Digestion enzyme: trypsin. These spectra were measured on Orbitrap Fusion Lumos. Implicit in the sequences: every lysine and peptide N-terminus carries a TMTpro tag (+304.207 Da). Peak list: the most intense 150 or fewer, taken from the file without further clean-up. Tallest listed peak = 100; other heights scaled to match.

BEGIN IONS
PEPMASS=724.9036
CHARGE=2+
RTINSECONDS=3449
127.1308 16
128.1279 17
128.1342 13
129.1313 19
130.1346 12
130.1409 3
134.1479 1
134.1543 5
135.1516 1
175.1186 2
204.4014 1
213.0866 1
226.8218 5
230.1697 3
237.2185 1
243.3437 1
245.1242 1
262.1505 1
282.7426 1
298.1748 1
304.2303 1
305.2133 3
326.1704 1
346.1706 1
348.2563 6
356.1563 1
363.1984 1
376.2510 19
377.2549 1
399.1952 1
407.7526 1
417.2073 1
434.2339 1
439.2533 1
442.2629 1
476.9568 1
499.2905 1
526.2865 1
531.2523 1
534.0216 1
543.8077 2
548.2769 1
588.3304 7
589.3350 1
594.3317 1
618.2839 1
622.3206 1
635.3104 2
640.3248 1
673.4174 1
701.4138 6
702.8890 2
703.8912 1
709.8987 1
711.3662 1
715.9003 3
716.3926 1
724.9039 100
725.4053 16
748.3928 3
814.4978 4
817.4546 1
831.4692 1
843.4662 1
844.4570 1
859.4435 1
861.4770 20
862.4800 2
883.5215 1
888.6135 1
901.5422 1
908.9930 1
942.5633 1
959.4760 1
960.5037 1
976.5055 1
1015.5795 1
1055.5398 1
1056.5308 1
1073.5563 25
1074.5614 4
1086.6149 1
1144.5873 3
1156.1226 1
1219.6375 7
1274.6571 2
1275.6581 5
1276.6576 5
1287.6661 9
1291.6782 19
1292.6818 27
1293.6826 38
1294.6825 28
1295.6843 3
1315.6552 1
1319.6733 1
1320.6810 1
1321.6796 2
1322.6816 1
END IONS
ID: APDILSNATSR, 99%
Mods: only the fixed ones
Matched intensity: 65%
Backbone bonds with an ion: 10 of 10
Measured neutral mass: 1447.793 Da
Labelled peaks: 127.1308 = reporter | 128.1279 = reporter | 128.1342 = reporter | 129.1313 = reporter | 130.1346 = reporter | 130.1409 = reporter | 134.1479 = reporter | 134.1543 = reporter | 135.1516 = reporter | 175.1186 = y1 | 213.0866 = internal PD | 245.1242 = y2-NH3 | 262.1505 = y2 | 305.2133 = tag ion | 326.1704 = internal PDI | 346.1706 = y3-NH3 | 348.2563 = a1 | 363.1984 = y3 | 376.2510 = b1 | 377.2549 = b1 13C | 417.2073 = y4-NH3 | 434.2339 = y4 | 439.2533 = internal PDIL | 526.2865 = internal PDILS | 531.2523 = y5-NH3 | 548.2769 = y5 | 588.3304 = b3 | 589.3350 = b3 13C | 618.2839 = y6-NH3 | 635.3104 = y6 | 640.3248 = internal PDILSN | 673.4174 = a4 | 701.4138 = b4 | 715.9003 = parent-H2O 2+ | 716.3926 = parent-NH3 2+ | 724.9039 = parent 2+ | 725.4053 = parent 2+ 13C | 748.3928 = y7 | 814.4978 = b5 | 843.4662 = y8-H2O | 844.4570 = y8-NH3 | 861.4770 = y8 | 862.4800 = y8 13C | 883.5215 = b6-H2O | 959.4760 = y9-NH3 | 976.5055 = y9 | 1015.5795 = b7 | 1055.5398 = y10-H2O | 1056.5308 = y10-NH3 | 1073.5563 = y10 | 1074.5614 = y10 13C | 1086.6149 = b8